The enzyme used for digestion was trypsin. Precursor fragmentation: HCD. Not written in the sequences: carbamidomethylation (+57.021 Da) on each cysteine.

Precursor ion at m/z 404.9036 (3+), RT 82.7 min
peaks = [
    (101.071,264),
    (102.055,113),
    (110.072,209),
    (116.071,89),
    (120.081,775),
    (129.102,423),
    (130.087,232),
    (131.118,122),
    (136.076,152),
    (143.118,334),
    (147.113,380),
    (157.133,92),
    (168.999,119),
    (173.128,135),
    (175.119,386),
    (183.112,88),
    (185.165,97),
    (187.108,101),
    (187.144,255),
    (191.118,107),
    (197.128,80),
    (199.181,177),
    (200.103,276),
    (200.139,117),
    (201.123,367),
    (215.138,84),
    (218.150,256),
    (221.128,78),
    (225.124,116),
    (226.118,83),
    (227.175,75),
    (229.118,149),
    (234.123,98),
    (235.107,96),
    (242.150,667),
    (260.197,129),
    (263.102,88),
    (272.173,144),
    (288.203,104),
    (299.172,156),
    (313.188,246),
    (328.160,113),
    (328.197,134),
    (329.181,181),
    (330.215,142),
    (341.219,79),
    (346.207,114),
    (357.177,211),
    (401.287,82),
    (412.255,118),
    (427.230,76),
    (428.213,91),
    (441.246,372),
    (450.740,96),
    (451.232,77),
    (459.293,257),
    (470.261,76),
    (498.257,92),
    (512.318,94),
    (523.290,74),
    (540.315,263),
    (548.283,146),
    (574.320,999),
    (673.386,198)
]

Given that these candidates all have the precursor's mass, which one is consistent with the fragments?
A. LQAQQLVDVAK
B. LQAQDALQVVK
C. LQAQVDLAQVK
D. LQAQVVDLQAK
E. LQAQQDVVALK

Final answer: D, LQAQVVDLQAK. Ion types: b and y; matched: 5 for A, 5 for B, 6 for C, 10 for D and 5 for E.

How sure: almost certain
What each peak is: 101.071 (Q immonium), 129.102 (y1-H2O), 130.087 (y1-NH3), 147.113 (y1), 200.139 (y2-H2O), 201.123 (y2-NH3), 218.150 (y2), 225.124 (b2-NH3), 242.150 (b2), 299.172 (int(AQV)), 313.188 (b3), 328.160 (int(QAQ)), 328.197 (y3-H2O), 329.181 (y3-NH3), 346.207 (y3), 357.177 (int(DLQ)), 427.230 (int(QAQV)), 428.213 (int(DLQA)), 441.246 (b4), 459.293 (y4), 512.318 (a5), 523.290 (b5-NH3), 540.315 (b5), 574.320 (y5), 673.386 (y6)